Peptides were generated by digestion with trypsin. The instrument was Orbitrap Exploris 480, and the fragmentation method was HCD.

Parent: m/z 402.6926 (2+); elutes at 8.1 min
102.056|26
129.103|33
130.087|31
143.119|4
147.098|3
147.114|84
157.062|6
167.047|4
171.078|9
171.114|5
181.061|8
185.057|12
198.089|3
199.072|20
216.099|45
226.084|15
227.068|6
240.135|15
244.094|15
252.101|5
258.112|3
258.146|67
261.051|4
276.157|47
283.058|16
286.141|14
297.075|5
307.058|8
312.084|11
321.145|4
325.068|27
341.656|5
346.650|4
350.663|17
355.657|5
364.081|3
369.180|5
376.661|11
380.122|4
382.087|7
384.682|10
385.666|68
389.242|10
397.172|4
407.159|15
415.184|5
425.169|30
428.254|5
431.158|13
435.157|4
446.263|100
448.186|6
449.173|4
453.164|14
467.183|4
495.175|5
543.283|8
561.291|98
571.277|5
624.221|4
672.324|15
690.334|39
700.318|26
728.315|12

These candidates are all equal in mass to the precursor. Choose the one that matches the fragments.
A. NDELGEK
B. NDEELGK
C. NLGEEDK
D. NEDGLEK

Select D (NEDGLEK). The counts of b and y ions that match are 4 for A, 3 for B, 2 for C and 7 for D.

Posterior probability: 0.99
What each peak is:
m/z 102.056: immonium E
m/z 129.103: y1-18
m/z 130.087: y1-17
m/z 143.119: internal GL-28
m/z 147.114: y1
m/z 171.114: internal GL
m/z 216.099: a2
m/z 226.084: b2-18
m/z 227.068: b2-17
m/z 244.094: b2
m/z 258.146: y2-18
m/z 276.157: y2
m/z 286.141: internal DGL
m/z 389.242: y3
m/z 415.184: internal EDGL
m/z 428.254: y4-18
m/z 446.263: y4
m/z 543.283: y5-18
m/z 561.291: y5
m/z 672.324: y6-18
m/z 690.334: y6